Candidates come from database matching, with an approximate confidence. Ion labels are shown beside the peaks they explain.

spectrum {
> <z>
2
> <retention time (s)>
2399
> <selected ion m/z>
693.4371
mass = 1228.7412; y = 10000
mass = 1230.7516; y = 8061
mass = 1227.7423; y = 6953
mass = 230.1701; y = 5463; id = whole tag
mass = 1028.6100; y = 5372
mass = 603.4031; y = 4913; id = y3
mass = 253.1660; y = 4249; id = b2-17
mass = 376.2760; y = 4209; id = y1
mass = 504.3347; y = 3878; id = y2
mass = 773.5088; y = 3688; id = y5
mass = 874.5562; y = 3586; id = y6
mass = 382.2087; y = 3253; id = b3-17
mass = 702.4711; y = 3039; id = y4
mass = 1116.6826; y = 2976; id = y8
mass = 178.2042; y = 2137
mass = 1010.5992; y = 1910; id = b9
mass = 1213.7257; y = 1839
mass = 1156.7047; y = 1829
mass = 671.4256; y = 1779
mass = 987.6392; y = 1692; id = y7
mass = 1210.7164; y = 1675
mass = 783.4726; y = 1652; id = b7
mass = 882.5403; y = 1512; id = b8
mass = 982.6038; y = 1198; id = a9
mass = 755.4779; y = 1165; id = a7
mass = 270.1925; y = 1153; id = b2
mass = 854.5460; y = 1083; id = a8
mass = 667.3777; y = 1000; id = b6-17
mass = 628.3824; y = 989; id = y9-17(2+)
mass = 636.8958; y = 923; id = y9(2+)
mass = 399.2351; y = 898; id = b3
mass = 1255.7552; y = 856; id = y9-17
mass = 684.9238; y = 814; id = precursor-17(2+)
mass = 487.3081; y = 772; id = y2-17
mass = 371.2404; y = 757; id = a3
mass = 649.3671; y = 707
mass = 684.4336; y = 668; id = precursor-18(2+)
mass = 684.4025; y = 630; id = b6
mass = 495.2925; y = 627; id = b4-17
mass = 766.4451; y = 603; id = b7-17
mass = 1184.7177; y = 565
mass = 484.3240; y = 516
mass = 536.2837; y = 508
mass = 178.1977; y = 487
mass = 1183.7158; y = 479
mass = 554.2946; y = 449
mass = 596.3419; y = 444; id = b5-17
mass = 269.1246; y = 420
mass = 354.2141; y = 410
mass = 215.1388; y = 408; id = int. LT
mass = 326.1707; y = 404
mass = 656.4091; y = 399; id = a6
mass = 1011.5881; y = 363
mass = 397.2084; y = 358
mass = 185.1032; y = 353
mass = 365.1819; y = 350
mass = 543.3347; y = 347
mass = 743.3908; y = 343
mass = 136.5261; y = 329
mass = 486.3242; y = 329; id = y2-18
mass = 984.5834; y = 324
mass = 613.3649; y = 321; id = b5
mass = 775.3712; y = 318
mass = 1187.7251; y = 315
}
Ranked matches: {"IRELTAVVQK(+229.16)": 0.99}
Formula: C59[13C]4H113N16[15N]O17
Mass error: -0.6 ppm
Share of listed intensity explained: 56%
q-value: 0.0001
Protein match: Small ribosomal subunit protein uS3 (Rps3, P62908)
Position in protein: 66-75
Protein's organism: Mus musculus
Measured neutral mass: 1384.860 Da
Residues the ladder does not order: none

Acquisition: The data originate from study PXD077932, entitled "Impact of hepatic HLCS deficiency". Species sampled: Mus musculus. Protein cleavage by trypsin. Instrument = Orbitrap Fusion Lumos; fragmentation = HCD.